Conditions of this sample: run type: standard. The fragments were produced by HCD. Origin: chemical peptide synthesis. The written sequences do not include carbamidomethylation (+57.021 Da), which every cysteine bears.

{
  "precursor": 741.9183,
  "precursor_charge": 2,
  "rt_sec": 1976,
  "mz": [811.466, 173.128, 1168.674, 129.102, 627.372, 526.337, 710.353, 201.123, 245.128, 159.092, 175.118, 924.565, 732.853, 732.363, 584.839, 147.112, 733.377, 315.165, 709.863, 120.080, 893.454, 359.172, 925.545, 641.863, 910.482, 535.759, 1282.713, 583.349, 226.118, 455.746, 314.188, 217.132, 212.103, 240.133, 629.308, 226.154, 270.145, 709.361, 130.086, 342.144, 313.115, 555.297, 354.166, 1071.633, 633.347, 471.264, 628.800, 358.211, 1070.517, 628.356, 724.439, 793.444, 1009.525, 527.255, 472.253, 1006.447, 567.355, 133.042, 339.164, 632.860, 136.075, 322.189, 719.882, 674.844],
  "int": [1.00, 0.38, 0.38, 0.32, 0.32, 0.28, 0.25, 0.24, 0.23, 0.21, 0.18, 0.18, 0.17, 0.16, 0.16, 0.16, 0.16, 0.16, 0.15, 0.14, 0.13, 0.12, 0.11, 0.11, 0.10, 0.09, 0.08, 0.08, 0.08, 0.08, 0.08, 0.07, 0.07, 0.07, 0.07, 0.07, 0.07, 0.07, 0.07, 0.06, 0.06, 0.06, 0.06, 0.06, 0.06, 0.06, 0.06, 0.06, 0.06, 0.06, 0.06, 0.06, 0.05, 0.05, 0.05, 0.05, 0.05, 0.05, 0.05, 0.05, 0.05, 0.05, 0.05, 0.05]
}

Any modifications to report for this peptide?
No modifications to list.

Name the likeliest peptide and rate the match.
TVNPFLPSTPGPKK
Confidence: 99%
Other candidates: -

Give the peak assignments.
811.466: y(8), 173.128: a(2), 1168.674: y(11), 129.102: y(1)-18, 627.372: y(6), 526.337: y(5), 201.123: b(2), 245.128: PF internal, 924.565: y(9), 584.839: y(11)(2+), 147.112: y(1), 315.165: b(3), 120.080: F immonium, 359.172: NPF internal, 641.863: y(12)(2+), 1282.713: y(12), 217.132: PF-28 internal, 212.103: NP internal, 226.154: PK internal, 130.086: y(1)-17, 1071.633: y(10), 633.347: y(12)-17(2+), 358.211: PFL internal, 793.444: y(8)-18, 472.253: NPFL internal, 632.860: y(12)-18(2+)